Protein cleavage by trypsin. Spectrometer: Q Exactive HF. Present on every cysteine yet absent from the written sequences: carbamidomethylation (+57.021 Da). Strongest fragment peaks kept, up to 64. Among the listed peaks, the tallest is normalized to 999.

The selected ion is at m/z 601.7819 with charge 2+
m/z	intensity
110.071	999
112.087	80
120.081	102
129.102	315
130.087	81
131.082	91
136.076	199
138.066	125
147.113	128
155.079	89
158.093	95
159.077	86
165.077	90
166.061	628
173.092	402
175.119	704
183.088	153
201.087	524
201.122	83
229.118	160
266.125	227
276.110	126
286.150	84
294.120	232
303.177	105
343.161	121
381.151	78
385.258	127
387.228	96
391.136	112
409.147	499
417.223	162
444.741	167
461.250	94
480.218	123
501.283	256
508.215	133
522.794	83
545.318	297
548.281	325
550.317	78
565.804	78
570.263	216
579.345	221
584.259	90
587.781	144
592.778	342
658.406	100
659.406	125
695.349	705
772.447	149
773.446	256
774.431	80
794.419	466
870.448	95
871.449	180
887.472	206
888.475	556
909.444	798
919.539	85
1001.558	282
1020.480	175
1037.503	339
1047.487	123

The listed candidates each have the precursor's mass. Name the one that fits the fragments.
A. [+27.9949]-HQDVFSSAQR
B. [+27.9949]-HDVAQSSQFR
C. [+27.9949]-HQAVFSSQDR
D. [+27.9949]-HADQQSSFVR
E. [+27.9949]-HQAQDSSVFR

Candidate A.

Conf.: 0.90
Labelled peaks: 110.07 immonium H | 112.09 immonium R-NH3 | 120.08 immonium F | 131.08 int. SA-CO | 138.07 a(1) | 158.09 y(1)-NH3 | 159.08 int. SA | 166.06 b(1) | 175.12 y(1) | 266.13 a(2) | 276.11 b(2)-H2O | 286.15 y(2)-NH3 | 294.12 b(2) | 303.18 y(2) | 343.16 int. QDV | 381.15 a(3) | 391.14 b(3)-H2O | 409.15 b(3) | 461.25 y(4) | 480.22 a(4) | 508.22 b(4) | 548.28 y(5) | 592.78 precursor-H2O(2+) | 695.35 y(6) | 794.42 y(7) | 909.44 y(8) | 1020.48 y(9)-NH3 | 1037.50 y(9)